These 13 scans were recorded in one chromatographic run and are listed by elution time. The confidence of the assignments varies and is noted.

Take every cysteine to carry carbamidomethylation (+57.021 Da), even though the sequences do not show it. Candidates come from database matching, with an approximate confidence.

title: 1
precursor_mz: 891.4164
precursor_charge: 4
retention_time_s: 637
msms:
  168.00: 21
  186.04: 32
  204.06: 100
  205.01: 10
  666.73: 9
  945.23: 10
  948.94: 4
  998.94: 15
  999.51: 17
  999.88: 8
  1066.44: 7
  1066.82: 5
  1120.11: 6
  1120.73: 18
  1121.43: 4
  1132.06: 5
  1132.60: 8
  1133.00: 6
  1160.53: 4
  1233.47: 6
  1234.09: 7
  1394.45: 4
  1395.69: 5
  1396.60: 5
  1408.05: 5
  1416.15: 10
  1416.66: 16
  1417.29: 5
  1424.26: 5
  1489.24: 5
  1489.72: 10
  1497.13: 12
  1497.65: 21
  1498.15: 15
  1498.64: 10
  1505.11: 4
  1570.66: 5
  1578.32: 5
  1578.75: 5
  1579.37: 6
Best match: none found

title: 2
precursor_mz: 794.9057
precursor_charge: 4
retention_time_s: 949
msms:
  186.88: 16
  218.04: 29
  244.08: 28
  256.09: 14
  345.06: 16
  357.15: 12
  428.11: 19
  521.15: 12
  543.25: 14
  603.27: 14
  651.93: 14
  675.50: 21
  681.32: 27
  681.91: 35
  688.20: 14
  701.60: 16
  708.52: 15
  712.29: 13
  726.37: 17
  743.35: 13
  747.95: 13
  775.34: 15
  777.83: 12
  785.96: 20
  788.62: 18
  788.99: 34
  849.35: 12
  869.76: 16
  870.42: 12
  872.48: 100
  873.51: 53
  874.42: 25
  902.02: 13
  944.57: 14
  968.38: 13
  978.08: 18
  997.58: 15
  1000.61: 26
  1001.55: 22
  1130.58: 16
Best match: no peptide assigned

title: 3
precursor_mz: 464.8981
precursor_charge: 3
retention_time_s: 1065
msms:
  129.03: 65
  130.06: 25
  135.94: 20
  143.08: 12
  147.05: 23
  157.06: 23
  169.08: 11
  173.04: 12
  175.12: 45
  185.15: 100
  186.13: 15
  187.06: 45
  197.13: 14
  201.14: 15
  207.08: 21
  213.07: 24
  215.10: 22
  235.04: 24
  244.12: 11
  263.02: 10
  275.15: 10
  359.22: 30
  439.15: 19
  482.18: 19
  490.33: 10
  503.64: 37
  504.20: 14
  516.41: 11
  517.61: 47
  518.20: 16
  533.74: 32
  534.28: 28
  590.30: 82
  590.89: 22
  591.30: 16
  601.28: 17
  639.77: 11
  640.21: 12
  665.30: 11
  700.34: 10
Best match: unknown

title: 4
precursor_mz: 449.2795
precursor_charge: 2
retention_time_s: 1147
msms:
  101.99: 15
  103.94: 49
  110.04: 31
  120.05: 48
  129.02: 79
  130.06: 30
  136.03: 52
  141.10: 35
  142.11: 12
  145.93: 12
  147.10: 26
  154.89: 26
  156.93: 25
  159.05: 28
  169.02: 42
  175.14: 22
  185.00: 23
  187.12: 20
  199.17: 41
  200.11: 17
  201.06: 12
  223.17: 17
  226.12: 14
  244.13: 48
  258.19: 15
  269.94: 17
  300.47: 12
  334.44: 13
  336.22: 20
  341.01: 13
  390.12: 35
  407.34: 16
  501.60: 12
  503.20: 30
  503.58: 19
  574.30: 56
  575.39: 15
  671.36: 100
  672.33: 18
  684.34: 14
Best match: no confident match

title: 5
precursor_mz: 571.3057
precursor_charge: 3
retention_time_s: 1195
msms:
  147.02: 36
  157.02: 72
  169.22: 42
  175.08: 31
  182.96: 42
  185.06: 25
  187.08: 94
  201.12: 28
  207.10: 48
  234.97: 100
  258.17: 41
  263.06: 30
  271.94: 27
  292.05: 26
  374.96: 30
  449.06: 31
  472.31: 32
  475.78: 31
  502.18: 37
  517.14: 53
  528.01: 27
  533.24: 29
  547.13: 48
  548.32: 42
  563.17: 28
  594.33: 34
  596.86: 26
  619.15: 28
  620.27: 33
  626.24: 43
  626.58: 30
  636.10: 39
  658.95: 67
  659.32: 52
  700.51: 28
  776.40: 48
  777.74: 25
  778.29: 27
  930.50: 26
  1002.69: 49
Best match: ASMNLSQAFSSLKSLK
Probability: 0.30
Also possible: RLCLSRPCPPSRGR (0.10)
More than one peptide fits the precursor and some of the fragments.
Ions assigned (best match):
147.02: y1
777.74: y14++
517.14: b5
475.78: b9++
563.17: b11++
619.15: b12++
271.94: b3-H2O

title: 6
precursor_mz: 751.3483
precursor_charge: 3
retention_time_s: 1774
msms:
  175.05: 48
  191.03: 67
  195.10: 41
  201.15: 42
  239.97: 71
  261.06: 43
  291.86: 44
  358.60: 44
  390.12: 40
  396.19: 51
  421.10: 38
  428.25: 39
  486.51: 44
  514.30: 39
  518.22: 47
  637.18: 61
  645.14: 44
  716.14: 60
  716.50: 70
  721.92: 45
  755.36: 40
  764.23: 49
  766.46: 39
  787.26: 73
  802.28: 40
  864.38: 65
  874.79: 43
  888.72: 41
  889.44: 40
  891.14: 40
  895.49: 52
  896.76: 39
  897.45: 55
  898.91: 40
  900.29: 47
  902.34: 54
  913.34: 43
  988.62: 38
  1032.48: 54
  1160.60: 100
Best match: SMEQVCGGDKPYIAPSDLER
Probability: 0.85
Also possible: -
Ions assigned:
175.05: y1
716.14: y6
787.26: y7
900.29: y8
1160.60: y10
645.14: y11++
888.72: y16++
191.03: a2

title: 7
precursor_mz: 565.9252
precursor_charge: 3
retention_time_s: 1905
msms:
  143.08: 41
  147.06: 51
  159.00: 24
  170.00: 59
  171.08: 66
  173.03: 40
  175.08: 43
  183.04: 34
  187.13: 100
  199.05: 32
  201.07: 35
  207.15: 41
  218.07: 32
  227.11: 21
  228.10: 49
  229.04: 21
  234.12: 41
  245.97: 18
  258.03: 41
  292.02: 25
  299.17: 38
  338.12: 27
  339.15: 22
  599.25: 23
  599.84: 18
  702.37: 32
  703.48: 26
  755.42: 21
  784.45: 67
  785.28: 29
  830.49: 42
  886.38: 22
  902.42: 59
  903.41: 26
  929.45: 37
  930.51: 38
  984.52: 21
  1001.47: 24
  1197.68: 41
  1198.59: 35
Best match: NMSAYQVFCKEYR
Probability: 0.95
Also possible: -
Ions assigned:
175.08: y1
338.12: y2
234.12: y3++
755.42: y5
902.42: y6
1001.47: y7
245.97: b2
984.52: y7-NH3
228.10: b2-H2O
218.07: a2
903.41: y6 isotope

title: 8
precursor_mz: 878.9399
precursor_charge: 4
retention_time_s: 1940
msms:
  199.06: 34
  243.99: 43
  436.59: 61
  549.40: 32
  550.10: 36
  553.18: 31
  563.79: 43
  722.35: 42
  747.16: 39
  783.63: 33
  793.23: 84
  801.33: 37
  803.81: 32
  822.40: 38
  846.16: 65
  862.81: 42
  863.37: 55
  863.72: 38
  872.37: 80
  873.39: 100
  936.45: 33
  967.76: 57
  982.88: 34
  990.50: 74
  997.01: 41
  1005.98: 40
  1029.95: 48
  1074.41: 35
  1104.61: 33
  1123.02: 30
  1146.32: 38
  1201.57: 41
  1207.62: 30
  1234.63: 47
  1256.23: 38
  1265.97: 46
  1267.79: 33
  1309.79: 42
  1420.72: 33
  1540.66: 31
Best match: no confident match

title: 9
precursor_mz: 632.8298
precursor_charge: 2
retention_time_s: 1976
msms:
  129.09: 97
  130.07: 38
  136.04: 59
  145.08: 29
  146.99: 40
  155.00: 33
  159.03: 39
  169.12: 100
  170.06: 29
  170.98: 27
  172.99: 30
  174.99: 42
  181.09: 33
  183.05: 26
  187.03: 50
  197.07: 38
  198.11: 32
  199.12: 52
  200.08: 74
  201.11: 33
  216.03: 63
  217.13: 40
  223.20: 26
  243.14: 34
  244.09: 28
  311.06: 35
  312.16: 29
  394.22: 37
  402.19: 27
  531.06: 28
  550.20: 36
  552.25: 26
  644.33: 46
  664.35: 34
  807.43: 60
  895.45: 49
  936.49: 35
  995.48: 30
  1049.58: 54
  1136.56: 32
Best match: QSLEYLEQVR
Probability: 0.99
Also possible: -
Ions assigned:
174.99: y1
402.19: y3
644.33: y5
807.43: y6
936.49: y7
1049.58: y8
1136.56: y9
216.03: b2
311.06: b3-H2O
136.04: imm. Y

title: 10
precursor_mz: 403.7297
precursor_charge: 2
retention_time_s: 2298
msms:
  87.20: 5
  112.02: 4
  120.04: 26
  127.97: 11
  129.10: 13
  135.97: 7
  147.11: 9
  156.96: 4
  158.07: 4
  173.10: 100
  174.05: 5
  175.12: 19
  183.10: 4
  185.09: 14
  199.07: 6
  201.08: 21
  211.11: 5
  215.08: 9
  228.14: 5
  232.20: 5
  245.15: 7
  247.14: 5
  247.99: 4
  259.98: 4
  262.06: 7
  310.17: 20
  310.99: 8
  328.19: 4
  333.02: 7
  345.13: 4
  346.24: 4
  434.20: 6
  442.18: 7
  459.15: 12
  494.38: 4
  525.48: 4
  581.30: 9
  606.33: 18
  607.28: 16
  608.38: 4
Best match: SIFNLGR
Probability: 0.65
Also possible: VTFGLNR (0.25)
More than one peptide fits the precursor and some of the fragments.
Ions assigned (best match):
175.12: y1
232.20: y2
345.13: y3
459.15: y4
606.33: y5
201.08: b2
158.07: y1-NH3
215.08: y2-NH3
328.19: y3-NH3
442.18: y4-NH3
183.10: b2-H2O
173.10: a2
434.20: a4
120.04: imm. F

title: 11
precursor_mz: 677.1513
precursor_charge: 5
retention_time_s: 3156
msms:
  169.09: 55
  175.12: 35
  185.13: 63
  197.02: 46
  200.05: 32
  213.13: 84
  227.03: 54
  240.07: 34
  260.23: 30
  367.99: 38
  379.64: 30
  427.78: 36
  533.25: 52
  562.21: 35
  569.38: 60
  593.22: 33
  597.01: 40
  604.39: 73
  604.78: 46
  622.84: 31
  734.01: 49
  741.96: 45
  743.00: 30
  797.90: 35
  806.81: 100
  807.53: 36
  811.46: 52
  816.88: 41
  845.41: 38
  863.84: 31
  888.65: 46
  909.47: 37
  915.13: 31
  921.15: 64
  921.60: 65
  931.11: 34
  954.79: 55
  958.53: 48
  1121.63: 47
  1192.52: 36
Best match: none found

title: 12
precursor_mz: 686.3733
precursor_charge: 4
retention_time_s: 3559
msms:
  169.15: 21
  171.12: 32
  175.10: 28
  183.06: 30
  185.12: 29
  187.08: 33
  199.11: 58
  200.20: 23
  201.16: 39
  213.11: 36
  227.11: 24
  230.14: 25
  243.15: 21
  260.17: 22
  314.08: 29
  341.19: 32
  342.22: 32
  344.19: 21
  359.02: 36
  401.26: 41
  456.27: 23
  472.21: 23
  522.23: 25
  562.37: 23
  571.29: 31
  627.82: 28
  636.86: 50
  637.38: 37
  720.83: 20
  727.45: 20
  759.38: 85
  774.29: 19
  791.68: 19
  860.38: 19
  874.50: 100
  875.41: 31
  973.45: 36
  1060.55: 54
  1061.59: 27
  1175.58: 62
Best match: TPVILVGCQLDLRYADLEAVNRAR
Probability: 0.65
Also possible: -
Ions assigned:
175.10: y1
344.19: y6++
522.23: y9++
774.29: y13++
1060.55: y18++
199.11: b2
171.12: a2

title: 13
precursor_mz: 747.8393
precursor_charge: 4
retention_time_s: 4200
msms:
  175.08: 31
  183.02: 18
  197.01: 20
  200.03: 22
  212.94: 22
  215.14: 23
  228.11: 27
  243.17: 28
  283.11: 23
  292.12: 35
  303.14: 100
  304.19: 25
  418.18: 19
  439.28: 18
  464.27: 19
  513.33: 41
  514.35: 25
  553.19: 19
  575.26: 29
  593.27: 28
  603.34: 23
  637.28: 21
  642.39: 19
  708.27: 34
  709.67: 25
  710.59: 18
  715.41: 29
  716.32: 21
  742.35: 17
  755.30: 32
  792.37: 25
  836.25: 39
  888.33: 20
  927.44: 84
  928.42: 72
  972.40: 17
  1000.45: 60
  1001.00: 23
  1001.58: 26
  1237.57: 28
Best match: none found

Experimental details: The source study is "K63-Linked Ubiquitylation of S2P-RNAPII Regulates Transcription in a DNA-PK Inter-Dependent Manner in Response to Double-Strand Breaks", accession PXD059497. Organism: Homo sapiens. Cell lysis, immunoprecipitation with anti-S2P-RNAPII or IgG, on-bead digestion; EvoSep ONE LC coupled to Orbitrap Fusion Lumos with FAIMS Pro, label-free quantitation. Sample conditions: strain: U2OS; material: cell lysate immunoprecipitate; treatment: neocarzinostatin; time: 2 h; antibody: S2P-RNAPII; extract: immunoprecipitation, on-bead digestion. Peptides were produced with trypsin as the protease. Acquired on Orbitrap Fusion Lumos with HCD. Low-resolution MS/MS; allow 0.5 m/z on fragment masses.